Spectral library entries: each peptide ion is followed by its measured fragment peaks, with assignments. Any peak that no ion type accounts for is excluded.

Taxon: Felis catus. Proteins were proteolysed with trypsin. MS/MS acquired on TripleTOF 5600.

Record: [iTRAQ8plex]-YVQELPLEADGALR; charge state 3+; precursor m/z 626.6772
136.076 (rel. int. 332) <Y immonium>
175.117 (rel. int. 634) <y1>
183.150 (rel. int. 499) <int LP-CO>
211.145 (rel. int. 258) <int LP>
271.178 (rel. int. 150) <y2-NH3>
315.129 (rel. int. 126) <int ADGA>
340.187 (rel. int. 124) <int ELP>
416.260 (rel. int. 927) <y4>
440.276 (rel. int. 286) <a1>
468.271 (rel. int. 999) <b1>
539.353 (rel. int. 185) <a2>
567.342 (rel. int. 758) <b2>
602.324 (rel. int. 351) <y6>
667.418 (rel. int. 132) <a3>
695.401 (rel. int. 615) <b3>
713.352 (rel. int. 133) <y7-H2O>
731.379 (rel. int. 507) <y7>
796.450 (rel. int. 132) <a4>
824.454 (rel. int. 357) <b4>
844.453 (rel. int. 401) <y8>
941.518 (rel. int. 945) <y9>
Assignment confidence: 99%